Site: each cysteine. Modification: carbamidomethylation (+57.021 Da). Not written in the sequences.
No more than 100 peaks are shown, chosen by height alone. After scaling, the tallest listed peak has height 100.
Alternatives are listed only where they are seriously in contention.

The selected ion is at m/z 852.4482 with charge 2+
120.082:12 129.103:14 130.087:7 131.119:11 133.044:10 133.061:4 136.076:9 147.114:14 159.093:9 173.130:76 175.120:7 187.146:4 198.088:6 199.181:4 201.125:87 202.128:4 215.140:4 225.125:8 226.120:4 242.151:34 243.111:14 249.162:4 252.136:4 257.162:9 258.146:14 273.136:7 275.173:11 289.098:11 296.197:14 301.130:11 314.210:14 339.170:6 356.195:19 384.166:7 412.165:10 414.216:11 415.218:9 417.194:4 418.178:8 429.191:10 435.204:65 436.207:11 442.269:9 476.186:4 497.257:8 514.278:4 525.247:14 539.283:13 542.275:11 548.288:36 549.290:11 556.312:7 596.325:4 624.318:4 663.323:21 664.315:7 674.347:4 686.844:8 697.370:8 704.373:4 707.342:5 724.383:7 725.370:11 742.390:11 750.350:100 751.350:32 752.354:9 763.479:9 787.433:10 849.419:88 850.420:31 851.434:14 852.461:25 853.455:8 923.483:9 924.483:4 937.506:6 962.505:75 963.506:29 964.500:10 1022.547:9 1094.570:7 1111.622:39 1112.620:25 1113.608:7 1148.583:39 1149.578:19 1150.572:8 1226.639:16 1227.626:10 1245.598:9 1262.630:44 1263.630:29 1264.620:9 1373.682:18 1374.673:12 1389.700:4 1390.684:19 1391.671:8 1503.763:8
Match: TVIQNWLVSDICQK
Probability correct: 0.99
Also possible: none in contention
Mods: only the fixed ones
Formula: C75H122N20O23S
Monoisotopic mass: 1702.8712 Da
Error: +6.2 ppm
Intensity explained: 74%
Cleavages seen: 12 of 13
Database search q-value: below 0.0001
From protein: Beta-hexosaminidase 1 (HEXO1, A7WM73)
Residues: 395-408
Precursor neutral mass: 1702.882 Da
Marked peaks: 147.114 (y1+ +K), 275.173 (y2+ +Q), 435.204 (y3+ +C), 548.288 (y4+ +I), 663.323 (y5+ +D), 750.350 (y6+ +S), 849.419 (y7+ +V), 962.505 (y8+ +L), 1148.583 (y9+ +W), 1262.630 (y10+ +N), 1390.684 (y11+ +Q), 1503.763 (y12+ +I), 201.125 (b2+ +TV), 314.210 (b3+ +I), 442.269 (b4+ +Q), 556.312 (b5+ +N), 742.390 (b6+ +W), 129.103 (y1-H2O+), 130.087 (y1-NH3+), 257.162 (y2-H2O+), 258.146 (y2-NH3+), 417.194 (y3-H2O+), 418.178 (y3-NH3+), 1245.598 (y10-NH3+), 686.844 (y11-H2O++), 296.197 (b3-H2O+), 539.283 (b5-NH3+), 724.383 (b6-H2O+), 725.370 (b6-NH3+), 173.130 (a2+), 242.151 (internal-IQ), 243.111 (internal-QN), 273.136 (internal-NW-CO), 289.098 (internal-CQ), 301.130 (internal-NW), 356.195 (internal-IQN), 414.216 (internal-NWL), 415.218 (internal-LVSD), 429.191 (internal-QNW), 476.186 (internal-SDIC), 542.275 (internal-IQNW), 133.044 (imm(C(cam))), 159.093 (imm(W)), 202.128 (b2+ isotope), 436.207 (y3+ isotope), 549.290 (y4+ isotope), 751.350 (y6+ isotope), 752.354 (y6+ 2nd isotope), 850.420 (y7+ isotope), 963.506 (y8+ isotope), 1149.578 (y9+ isotope), 1150.572 (y9+ 2nd isotope), 1263.630 (y10+ isotope)

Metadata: The sample comes from Arabidopsis thaliana. The sample: strain: Col-0; genotype: wild type; material: seedlings (cotyledons); treatment: lincomycin; time: 6 days after sowing; extract: soluble protein fraction. The digesting enzyme was trypsin. Spectra from Q Exactive.